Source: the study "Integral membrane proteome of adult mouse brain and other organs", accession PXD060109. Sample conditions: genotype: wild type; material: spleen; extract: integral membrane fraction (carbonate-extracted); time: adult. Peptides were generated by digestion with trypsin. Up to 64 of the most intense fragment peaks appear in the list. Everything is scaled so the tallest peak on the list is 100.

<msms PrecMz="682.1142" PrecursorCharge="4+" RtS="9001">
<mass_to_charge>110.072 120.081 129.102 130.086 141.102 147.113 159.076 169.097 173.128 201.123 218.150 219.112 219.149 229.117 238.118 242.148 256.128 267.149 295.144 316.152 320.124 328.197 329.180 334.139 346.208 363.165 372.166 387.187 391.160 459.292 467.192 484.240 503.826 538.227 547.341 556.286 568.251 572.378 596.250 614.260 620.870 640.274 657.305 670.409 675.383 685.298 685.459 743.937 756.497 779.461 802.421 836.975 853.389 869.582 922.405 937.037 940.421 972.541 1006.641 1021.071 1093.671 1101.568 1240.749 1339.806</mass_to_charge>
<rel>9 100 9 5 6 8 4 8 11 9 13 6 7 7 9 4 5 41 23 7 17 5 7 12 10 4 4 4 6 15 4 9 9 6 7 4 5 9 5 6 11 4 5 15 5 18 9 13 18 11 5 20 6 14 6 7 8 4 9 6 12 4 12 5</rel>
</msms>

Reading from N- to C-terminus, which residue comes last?
Lysine (K).

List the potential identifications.
FFFGDAPASLDAFVFSHLALLLQAK
Estimated probability: 99%

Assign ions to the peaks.
imm(H) = 110.072, imm(F) = 120.081, y1-H2O = 129.102, y1-NH3 = 130.086, int. AP-CO = 141.102, y1 = 147.113, int. AS = 159.076, int. AP = 169.097, y2-NH3 = 201.123, y2 = 218.150, int. AF = 219.112, int. LD = 229.117, int. PAS-H2O = 238.118, int. LQ = 242.148, int. PAS = 256.128, a2 = 267.149, b2 = 295.144, int. SLD = 316.152, int. FGD = 320.124, y3-H2O = 328.197, y3-NH3 = 329.180, int. DAF = 334.139, y3 = 346.208, int. FSH = 372.166, int. ASLD = 387.187, int. FGDA = 391.160, y4 = 459.292, int. FFGD = 467.192, int. PASLD = 484.240, y9²⁺ = 503.826, y10²⁺ = 547.341, y5 = 572.378, b5-H2O = 596.250, b5 = 614.260, y11²⁺ = 620.870, a6 = 657.305, y12²⁺ = 670.409, b6 = 685.298, y6 = 685.459, y13²⁺ = 743.937, y7 = 756.497, y14²⁺ = 779.461, y15²⁺ = 836.975, b8 = 853.389, y8 = 869.582, b9-H2O = 922.405, y17²⁺ = 937.037, b9 = 940.421, y9 = 1006.641, y19²⁺ = 1021.071, y10 = 1093.671, y11 = 1240.749, y12 = 1339.806

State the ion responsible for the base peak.
The peak at m/z 120.081 belongs to imm(F), i.e. the immonium ion of phenylalanine.

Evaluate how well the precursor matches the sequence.
The calculated m/z equals 682.1152; accordingly, the error equals -1.4 ppm.

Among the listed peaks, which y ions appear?
y1, y2, y3, y4, y5, y6, y7, y8, y9, y10, y11, y12, y13, y14, y15, y17 and y19.

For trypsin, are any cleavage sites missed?
None were missed.